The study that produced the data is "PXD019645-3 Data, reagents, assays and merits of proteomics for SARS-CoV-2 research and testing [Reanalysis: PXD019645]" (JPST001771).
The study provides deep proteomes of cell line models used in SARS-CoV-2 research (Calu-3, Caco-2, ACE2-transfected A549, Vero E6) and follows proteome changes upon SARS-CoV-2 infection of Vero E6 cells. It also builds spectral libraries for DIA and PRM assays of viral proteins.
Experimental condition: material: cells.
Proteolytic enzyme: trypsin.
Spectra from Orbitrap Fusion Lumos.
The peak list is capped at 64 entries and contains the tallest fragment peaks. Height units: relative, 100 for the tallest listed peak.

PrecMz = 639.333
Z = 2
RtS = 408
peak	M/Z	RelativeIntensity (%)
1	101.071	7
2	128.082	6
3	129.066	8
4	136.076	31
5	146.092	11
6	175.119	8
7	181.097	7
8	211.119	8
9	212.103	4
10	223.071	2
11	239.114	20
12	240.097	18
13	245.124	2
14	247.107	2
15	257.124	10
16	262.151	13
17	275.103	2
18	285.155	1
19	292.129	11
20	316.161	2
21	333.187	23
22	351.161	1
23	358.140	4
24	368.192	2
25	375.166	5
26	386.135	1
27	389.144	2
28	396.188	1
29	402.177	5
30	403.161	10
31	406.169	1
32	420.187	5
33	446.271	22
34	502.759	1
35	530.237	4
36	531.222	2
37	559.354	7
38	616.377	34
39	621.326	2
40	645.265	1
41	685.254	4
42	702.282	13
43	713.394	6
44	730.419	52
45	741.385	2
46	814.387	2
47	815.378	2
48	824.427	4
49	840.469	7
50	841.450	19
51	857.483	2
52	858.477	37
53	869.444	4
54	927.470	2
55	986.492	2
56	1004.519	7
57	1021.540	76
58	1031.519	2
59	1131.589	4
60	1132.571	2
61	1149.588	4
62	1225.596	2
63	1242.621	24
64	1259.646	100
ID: QQYQNGLLASR
Confidence: 99%
Not ruled out: none
Explained intensity: 68%; Bond coverage: 10 of 10; Neutral mass: 1276.651 Da; Residues whose order the peaks leave open: none
Fragment assignments: y1 = 175.12, y2 = 262.15, y3 = 333.19, y4 = 446.27, y5 = 559.35, y6 = 616.38, y7 = 730.42, y8 = 858.48, y9 = 1021.54, y10 = 1149.59, b2 = 257.12, b3 = 420.19, y2-NH3 = 245.12, y3-NH3 = 316.16, y7-NH3 = 713.39, y8-H2O = 840.47, y8-NH3 = 841.45, y9-NH3 = 1004.52, y9-NH3(2+) = 502.76, y10-H2O = 1131.59, y10-NH3 = 1132.57, b2-H2O = 239.11, b2-NH3 = 240.10, b3-H2O = 402.18, b3-NH3 = 403.16, b4-H2O = 530.24, b4-NH3 = 531.22, b5-NH3 = 645.27, b6-NH3 = 702.28, b7-H2O = 814.39, b8-H2O = 927.47, a1 = 101.07, NGL internal = 285.16, QY internal = 292.13, YQN internal = 406.17, Imm-Y = 136.08